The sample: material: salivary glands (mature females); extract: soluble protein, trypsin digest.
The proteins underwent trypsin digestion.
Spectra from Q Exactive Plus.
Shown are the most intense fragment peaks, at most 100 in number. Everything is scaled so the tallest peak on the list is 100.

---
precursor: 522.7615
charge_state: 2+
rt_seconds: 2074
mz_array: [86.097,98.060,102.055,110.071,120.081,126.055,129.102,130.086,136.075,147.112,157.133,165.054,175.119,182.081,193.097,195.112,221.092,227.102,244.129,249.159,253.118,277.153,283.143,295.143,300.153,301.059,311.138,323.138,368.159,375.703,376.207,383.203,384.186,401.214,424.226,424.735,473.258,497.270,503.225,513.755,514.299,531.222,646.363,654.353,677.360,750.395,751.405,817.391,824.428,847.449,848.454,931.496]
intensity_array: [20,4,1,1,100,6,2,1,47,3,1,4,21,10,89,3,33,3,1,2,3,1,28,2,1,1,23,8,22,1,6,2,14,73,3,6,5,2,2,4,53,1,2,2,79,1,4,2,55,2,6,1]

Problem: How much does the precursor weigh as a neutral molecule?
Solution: 1043.508 Da, found by subtracting 1.00728 from the m/z and multiplying the difference by 2.

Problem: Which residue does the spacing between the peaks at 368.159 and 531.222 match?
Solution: The peaks are 163.063 apart, matching tyrosine (Y) with residue mass 163.063.

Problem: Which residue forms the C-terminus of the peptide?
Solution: R (arginine).

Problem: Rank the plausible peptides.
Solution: GYFYIPER (99%)

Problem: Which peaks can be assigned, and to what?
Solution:
m/z 120.081: immonium F
m/z 193.097: a2
m/z 677.360: y5
m/z 401.214: y3
m/z 824.428: y6
m/z 514.299: y4
m/z 136.075: immonium Y
m/z 221.092: b2
m/z 283.143: internal YF-28
m/z 311.138: internal YF
m/z 368.159: b3
m/z 175.119: y1
m/z 86.097: immonium L/I
m/z 384.186: y3-17
m/z 513.755: precursor-18^2
m/z 227.102: internal PE
m/z 503.225: a4
m/z 249.159: internal YI-28
m/z 497.270: y4-17
m/z 383.203: y3-18
m/z 531.222: b4
m/z 102.055: immonium E
m/z 277.153: internal YI

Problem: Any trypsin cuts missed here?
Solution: None present.